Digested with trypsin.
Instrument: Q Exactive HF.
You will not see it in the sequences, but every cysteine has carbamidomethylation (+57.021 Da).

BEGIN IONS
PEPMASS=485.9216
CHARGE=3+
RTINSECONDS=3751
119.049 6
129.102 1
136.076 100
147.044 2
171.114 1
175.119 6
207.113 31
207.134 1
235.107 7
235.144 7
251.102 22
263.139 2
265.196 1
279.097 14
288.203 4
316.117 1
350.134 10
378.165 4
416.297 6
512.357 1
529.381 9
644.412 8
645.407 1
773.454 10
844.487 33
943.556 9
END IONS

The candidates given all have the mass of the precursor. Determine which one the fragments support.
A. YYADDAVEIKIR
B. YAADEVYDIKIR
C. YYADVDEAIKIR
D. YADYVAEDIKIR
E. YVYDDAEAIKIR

D; YADYVAEDIKIR. How many b and y ions does each candidate match? 6 for A, 7 for B, 7 for C, 11 for D and 6 for E.

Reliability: 0.99
Matched peaks: Imm-Y (136.076) | y7 (844.487) | a2 (207.113) | internal DY-CO (251.102) | internal DY (279.097) | b3 (350.134) | y6 (773.454) | y4 (529.381) | y8 (943.556) | y5 (644.412) | internal YV-CO (235.144) | b2 (235.107) | y1 (175.119) | y3 (416.297) | y2 (288.203) | internal DYV (378.165) | internal YV (263.139) | y4-NH3 (512.357) | internal VA (171.114) | y4 2+ (265.196)